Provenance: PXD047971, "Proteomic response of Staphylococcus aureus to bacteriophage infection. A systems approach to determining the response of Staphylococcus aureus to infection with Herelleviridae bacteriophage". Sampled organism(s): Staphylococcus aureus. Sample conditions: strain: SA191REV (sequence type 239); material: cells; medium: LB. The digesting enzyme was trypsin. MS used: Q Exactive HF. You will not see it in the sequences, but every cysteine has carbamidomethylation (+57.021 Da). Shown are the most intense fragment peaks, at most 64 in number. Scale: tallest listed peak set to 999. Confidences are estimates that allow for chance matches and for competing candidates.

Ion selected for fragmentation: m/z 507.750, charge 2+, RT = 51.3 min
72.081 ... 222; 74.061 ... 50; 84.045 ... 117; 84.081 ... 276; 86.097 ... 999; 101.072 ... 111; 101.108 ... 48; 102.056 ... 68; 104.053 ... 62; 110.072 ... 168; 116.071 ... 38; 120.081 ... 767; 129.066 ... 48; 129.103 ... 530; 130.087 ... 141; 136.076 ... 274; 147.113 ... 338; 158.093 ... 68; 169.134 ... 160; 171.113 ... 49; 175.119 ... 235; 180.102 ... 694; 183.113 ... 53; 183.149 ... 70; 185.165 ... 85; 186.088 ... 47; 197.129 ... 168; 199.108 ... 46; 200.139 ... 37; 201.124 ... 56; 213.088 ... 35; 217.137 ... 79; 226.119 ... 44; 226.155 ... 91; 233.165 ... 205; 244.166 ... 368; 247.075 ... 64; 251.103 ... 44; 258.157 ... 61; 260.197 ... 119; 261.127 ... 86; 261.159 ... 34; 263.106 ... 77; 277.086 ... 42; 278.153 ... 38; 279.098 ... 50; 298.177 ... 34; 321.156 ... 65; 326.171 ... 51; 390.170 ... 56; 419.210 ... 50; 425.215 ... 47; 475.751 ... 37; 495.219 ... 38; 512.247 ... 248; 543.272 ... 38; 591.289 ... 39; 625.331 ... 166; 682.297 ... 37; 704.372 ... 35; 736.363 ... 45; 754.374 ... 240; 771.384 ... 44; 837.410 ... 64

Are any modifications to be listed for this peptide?
Affirmative: oxidation on M2.

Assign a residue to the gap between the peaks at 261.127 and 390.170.
The step is 129.043; glutamate (E) has residue mass 129.043 and matches it.

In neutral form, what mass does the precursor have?
A neutral mass of 1013.485 Da follows from (m/z − 1.00728) × 2.

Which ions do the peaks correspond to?
| m/z | ion |
|---|---|
| 175.119 | y1 |
| 425.215 | y3 |
| 512.247 | y4 |
| 625.331 | y5 |
| 754.374 | y6 |
| 261.127 | b2 |
| 390.170 | b3 |
| 158.093 | y1-NH3 |
| 321.156 | y2-NH3 |
| 495.219 | y4-NH3 |
| 736.363 | y6-H2O |
| 837.410 | y7-CH4SO |
| 197.129 | b2-CH4SO |
| 326.171 | b3-CH4SO |
| 475.751 | precursor-CH4SO++ |
| 84.045 | imm(E-H2O) |
| 86.097 | imm(L/I) |
| 102.056 | imm(E) |
| 104.053 | imm(M) |
| 136.076 | imm(Y) |

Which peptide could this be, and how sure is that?
  LM(ox)EISSYR | very high, 99%

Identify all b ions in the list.
b2 and b3.

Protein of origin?
Small ribosomal subunit protein uS13 (rpsM, P66387), residues 80 to 87.

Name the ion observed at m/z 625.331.
The annotation at m/z 625.331 is y5, which stands for the last 5 residues (ISSYR), charge 1+.

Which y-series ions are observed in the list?
y1, y3, y4, y5 and y6.